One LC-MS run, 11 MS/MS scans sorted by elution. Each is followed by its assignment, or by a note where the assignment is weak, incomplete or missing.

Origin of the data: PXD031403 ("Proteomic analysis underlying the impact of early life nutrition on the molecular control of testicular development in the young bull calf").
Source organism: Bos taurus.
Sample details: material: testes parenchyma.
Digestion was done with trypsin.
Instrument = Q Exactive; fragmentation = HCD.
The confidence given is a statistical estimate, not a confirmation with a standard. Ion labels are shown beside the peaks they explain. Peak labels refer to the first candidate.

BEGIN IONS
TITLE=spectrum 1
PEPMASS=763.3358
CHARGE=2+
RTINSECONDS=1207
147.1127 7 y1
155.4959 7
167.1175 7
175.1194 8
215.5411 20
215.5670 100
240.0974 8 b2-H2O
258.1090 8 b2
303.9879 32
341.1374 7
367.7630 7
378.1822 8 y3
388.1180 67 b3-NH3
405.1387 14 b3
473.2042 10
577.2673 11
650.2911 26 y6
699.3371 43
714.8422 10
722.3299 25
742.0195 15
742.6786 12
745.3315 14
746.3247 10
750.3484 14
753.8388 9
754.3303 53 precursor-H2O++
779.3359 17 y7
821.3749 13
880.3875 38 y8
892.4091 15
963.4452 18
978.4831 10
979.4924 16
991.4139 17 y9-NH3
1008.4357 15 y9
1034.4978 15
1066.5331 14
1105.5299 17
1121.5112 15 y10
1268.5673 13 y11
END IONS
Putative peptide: QEM(ox)LQTEGSQC(cam)AK
Assignment confidence: very high
Alternative assignments: none in contention
Precursor error: +1.4 ppm; Taxon: Bos taurus

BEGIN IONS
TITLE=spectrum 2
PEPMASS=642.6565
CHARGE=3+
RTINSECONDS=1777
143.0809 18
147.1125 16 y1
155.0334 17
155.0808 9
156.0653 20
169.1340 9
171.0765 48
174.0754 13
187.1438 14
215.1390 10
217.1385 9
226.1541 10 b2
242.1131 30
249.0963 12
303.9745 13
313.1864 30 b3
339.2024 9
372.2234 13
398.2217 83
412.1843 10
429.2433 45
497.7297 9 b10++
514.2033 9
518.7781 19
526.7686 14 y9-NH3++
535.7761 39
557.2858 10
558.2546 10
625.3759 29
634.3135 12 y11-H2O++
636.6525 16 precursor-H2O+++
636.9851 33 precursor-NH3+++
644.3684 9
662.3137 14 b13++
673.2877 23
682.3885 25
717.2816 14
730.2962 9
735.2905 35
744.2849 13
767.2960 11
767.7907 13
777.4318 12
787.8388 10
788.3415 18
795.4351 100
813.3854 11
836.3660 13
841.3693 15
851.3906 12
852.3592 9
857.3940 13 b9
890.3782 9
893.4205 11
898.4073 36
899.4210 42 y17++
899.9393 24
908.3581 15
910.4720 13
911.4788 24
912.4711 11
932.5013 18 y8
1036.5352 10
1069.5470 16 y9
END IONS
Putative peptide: KPSGGDVSEHSLEIQSQK
Assignment confidence: high
Alternative assignments: none in contention
Precursor error: -0.7 ppm; Taxon: Bos taurus

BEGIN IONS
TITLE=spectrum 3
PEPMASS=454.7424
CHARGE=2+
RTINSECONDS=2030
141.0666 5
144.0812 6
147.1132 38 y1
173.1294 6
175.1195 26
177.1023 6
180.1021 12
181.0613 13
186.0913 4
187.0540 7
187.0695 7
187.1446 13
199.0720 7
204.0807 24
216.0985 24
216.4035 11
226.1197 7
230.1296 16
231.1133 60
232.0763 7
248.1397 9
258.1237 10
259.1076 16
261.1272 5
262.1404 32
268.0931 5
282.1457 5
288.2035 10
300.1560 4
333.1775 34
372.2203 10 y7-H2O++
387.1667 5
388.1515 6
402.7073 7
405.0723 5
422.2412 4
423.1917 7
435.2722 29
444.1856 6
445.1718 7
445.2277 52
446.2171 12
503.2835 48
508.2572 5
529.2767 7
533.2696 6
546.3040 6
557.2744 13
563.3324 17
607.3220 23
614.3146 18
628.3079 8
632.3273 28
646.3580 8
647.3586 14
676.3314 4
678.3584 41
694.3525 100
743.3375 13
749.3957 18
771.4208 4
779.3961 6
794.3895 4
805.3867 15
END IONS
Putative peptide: M(ox)SATEILK
Assignment confidence: low
Alternative assignments: LM(ox)VMEIR selected as M+1 (very low)
Probably mixed in: C(cam)ADQFIR, charge 2, m/z 455.21; its peaks: y1 175.1195, b2 232.0763, y2 288.2035, y3 435.2722, y4 563.3324, y5 678.3584, y6 749.3957

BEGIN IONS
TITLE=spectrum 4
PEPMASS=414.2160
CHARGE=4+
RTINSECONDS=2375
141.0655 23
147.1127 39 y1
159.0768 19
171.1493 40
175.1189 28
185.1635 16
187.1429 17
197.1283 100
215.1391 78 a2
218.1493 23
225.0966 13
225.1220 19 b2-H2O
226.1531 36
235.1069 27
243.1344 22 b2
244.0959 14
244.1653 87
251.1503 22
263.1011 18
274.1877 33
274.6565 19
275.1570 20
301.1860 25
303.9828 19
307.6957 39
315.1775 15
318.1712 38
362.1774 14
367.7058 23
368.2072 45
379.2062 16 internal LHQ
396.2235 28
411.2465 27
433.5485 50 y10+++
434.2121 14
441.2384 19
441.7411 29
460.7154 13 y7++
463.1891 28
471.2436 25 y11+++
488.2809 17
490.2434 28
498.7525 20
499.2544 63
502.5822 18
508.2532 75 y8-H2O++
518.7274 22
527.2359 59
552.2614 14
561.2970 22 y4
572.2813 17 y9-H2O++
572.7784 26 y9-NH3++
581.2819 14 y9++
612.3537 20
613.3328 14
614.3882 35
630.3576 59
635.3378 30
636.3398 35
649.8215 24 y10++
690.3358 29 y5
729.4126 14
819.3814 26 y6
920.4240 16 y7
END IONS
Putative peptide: LELHQLTEEEREK
Assignment confidence: very high
Alternative assignments: none in contention
Precursor error: -1.2 ppm; Taxon: Bos taurus

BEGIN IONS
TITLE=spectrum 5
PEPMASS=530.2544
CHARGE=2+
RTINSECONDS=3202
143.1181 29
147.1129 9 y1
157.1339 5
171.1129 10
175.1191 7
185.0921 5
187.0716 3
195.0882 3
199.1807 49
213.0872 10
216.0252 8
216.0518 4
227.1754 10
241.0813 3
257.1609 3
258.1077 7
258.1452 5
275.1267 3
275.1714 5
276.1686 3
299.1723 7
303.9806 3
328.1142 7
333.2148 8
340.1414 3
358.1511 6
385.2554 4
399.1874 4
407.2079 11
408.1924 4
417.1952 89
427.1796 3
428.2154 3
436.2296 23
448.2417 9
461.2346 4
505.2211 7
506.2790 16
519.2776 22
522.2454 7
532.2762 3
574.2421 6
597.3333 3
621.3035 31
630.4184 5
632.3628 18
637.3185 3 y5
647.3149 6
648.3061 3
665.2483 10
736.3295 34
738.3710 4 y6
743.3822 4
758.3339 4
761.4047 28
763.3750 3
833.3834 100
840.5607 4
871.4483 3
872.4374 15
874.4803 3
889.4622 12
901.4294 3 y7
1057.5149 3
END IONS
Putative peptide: GTYTFDIDK
Assignment confidence: high
Alternative assignments: none in contention
Precursor error: +2.1 ppm; Taxon: Bos taurus
Probably mixed in: GLQEIADSVK, charge 2, m/z 530.29; its peaks: b2 171.1129, b3 299.1723, y3 333.2148, b4 428.2154, y4 448.2417, y5 519.2776, y6 632.3628, y7 761.4047, y8 889.4622

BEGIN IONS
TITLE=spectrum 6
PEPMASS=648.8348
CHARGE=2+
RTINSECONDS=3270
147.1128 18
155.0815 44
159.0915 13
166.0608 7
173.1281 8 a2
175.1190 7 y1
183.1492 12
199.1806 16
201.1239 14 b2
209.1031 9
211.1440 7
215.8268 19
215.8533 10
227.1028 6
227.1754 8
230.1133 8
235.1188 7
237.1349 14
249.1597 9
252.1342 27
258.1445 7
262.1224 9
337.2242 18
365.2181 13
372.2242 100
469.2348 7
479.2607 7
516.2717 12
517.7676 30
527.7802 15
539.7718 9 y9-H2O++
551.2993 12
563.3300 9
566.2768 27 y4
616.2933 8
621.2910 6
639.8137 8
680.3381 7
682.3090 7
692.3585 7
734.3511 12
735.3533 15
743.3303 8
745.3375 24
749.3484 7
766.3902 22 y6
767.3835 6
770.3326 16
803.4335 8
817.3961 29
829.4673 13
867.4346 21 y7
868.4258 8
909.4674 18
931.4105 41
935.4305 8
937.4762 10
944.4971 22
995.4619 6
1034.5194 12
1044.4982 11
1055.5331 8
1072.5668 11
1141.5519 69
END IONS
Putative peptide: VTTQTSLPM(ox)FR
Assignment confidence: high
Alternative assignments: none in contention
Precursor error: +0.5 ppm; Taxon: Bos taurus
Probably mixed in: GPPLWEEDPGAK, charge 2, m/z 648.32; its peaks: y1 147.1128, b2 155.0815, b3 252.1342, b4 365.2181, y4 372.2242, b5 551.2993, y6 616.2933, b6 680.3381, y7 745.3375, y8 931.4105, y9 1044.4982, y10 1141.5519

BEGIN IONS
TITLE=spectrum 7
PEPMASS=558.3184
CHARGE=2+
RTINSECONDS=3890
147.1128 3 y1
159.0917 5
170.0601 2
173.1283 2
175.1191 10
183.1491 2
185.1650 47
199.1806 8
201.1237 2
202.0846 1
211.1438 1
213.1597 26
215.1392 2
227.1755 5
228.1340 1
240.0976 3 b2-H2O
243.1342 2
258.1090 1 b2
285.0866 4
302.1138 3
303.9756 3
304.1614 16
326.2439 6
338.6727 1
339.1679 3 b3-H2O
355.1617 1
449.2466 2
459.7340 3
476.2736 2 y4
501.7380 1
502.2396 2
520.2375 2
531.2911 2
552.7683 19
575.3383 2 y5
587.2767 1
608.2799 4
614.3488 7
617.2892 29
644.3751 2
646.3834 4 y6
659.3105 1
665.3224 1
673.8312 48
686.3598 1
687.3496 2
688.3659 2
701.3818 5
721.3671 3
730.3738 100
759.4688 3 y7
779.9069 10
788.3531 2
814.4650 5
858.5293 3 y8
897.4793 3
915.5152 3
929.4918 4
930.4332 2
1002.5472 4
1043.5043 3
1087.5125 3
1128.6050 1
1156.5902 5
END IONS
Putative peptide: EQVLAVLSEK
Assignment confidence: high
Alternative assignments: none in contention
Precursor error: -1.0 ppm; Taxon: Bos taurus

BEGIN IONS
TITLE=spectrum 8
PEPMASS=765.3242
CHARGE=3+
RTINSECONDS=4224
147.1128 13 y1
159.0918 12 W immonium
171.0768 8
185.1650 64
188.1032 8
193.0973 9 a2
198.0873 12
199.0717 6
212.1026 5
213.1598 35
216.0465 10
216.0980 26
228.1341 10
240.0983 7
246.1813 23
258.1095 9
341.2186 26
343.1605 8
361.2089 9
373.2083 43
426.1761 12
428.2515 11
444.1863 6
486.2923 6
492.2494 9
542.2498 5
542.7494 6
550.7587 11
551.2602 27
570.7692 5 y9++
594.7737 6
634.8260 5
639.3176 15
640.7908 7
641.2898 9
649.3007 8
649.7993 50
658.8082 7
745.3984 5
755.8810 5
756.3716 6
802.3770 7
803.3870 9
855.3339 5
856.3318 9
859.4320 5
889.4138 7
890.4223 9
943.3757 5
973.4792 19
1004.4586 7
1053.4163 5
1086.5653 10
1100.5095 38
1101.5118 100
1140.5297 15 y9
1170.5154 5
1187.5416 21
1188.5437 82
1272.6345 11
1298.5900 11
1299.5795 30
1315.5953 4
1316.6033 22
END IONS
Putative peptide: GYTADDDTWEPEIHLEDC(cam)K
Assignment confidence: low
Alternative assignments: none in contention

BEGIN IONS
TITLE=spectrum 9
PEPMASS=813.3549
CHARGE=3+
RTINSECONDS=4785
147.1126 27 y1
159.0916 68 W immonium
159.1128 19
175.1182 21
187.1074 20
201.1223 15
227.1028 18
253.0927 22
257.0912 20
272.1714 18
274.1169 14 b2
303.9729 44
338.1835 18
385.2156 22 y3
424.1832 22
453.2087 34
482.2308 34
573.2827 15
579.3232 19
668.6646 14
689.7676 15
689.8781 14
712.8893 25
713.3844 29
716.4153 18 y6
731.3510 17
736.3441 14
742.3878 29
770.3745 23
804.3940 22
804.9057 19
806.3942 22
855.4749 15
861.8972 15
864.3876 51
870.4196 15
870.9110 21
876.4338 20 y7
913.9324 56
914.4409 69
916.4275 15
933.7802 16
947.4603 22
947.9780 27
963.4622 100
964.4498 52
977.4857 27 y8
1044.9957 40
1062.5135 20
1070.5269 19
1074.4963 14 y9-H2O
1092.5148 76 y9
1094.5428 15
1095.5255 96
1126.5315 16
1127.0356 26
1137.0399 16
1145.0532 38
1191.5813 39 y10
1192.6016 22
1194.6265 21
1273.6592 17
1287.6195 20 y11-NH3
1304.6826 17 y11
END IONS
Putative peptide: WSDQEDDEELVDTC(cam)AFLHTK
Assignment confidence: high
Alternative assignments: none in contention
Precursor error: +2.0 ppm; Taxon: Bos taurus

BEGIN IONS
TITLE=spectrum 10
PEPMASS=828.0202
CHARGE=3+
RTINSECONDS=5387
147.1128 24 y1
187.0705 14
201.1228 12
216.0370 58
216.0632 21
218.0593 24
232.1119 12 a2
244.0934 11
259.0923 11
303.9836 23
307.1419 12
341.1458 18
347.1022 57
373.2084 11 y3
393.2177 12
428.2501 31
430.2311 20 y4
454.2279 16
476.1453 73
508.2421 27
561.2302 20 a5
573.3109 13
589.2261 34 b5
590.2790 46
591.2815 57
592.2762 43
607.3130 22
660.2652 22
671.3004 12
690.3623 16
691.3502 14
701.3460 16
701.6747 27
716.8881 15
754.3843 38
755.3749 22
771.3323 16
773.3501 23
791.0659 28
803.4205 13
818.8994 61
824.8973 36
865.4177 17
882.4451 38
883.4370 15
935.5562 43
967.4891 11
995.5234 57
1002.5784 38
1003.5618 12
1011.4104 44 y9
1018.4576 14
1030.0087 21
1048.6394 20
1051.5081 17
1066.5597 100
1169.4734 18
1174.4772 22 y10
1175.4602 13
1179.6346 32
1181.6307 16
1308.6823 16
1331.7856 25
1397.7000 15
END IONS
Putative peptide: C(cam)VEEAYSLLNEYGDDMYGPEK
Assignment confidence: high
Alternative assignments: none in contention
Precursor error: +1.4 ppm; Taxon: Bos taurus

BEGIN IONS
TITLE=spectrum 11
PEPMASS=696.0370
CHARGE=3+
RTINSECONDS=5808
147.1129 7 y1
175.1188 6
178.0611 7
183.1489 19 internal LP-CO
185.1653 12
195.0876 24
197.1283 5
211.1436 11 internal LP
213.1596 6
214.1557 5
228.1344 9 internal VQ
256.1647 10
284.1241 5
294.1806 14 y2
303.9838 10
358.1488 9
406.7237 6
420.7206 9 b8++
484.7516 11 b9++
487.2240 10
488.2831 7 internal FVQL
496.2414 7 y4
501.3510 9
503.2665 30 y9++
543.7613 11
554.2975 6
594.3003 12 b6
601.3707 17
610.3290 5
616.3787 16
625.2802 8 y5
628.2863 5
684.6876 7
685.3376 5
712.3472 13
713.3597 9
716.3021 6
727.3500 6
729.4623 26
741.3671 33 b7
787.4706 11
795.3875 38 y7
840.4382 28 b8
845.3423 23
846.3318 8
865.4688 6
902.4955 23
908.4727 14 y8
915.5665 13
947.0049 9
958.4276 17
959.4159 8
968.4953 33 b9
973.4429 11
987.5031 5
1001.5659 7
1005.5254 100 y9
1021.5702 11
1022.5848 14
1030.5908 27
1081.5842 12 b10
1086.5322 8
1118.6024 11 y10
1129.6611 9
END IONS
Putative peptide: LSHNAAFVQLPIGLESDFK
Assignment confidence: very high
Alternative assignments: none in contention
Precursor error: -0.2 ppm; Taxon: Bos taurus
Probably mixed in: GHYTEGAELVDSVLDVVRK, charge 3, m/z 696.37; its peaks: b2 195.0876, b3 358.1488, y4 501.3510, y5 616.3787, b7 716.3021, y6 729.4623, b8 845.3423, y8 915.5665, b9 958.4276, y9 1030.5908, y10 1129.6611